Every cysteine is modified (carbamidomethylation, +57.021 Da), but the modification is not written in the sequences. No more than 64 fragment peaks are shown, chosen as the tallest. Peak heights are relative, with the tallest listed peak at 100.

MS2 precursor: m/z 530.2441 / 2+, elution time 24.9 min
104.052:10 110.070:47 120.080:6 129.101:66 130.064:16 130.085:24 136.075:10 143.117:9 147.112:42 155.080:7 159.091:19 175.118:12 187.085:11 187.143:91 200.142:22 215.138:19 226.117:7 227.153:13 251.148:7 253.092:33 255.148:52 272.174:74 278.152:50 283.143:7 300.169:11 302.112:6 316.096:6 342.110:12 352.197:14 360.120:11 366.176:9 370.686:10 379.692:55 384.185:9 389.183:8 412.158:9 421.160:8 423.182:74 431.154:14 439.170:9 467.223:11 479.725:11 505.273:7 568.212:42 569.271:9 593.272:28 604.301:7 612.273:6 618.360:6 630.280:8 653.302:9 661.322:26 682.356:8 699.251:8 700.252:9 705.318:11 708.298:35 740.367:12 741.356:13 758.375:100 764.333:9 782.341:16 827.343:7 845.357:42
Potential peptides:
  TLHDWEMK	99%
PTMs: none; Elemental formula: C47H70N12O14S; Theoretical neutral mass: 1058.4855 Da; Mass error: -11.2 ppm; Share of listed intensity explained: 55%; Backbone bonds with an ion: 7 of 7; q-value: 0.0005; Source protein: Lipid/polyisoprenoid-binding YceI-like domain-containing protein (Fjoh_1780, A5FJ04); Observed mass: 1058.474 Da; Termini: one end was not made by the enzyme; Order not fixed by the main ion series: none
Peak labels:
147.112: y_1
278.152: y_2
593.272: y_4
708.298: y_5
845.357: y_6
423.182: y_6(2+)
479.725: y_7(2+)
215.138: b_2
352.197: b_3
467.223: b_4
653.302: b_5
782.341: b_6
129.101: y_1-H2O
130.085: y_1-NH3
389.183: y_3-H2O
827.343: y_6-H2O
764.333: b_6-H2O
187.143: a_2
251.148: int(LH)
253.092: int(HD)
302.112: int(DW)
366.176: int(LHD)
431.154: int(DWE)
439.170: int(HDW)
568.212: int(HDWE)
104.052: imm. M
110.070: imm. H
159.091: imm. W

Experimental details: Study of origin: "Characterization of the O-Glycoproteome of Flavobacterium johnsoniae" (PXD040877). The biological source of the sample is Flavobacterium johnsoniae UW101. Conditions of this sample: strain: UW101; material: soluble fraction; extract: SDS-PAGE gel bands, trypsin digest. The protease here was trypsin. Instrument for these spectra: Orbitrap Fusion Lumos.